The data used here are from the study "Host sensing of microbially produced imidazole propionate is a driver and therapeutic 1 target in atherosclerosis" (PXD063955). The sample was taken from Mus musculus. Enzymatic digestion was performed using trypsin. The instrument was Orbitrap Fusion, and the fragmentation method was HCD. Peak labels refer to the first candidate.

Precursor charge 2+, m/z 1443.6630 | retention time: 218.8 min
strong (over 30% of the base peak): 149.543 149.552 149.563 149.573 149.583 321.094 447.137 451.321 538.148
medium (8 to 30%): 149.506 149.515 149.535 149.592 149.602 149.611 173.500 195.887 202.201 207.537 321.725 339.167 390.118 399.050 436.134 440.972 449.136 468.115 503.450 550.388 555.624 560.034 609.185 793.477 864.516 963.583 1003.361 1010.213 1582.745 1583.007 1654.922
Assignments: 538.15: b4; 451.32: y1; 321.09: b2; 609.19: b5; 864.52: y5; 793.48: y4; 963.58: y6; 436.13: internal M(ox)C(cam)GA; 550.39: y2
Ranking:
1. (ac)-MM(ox)C(cam)GAPSATMPATAETQEVADQVK(tmtpro), probability 0.50
2. (ac)-M(ox)MC(cam)GAPSATMPATAETQEVADQVK(tmtpro), probability 0.40
Protein: Cystatin-B (Cstb, Q62426); Species: Mus musculus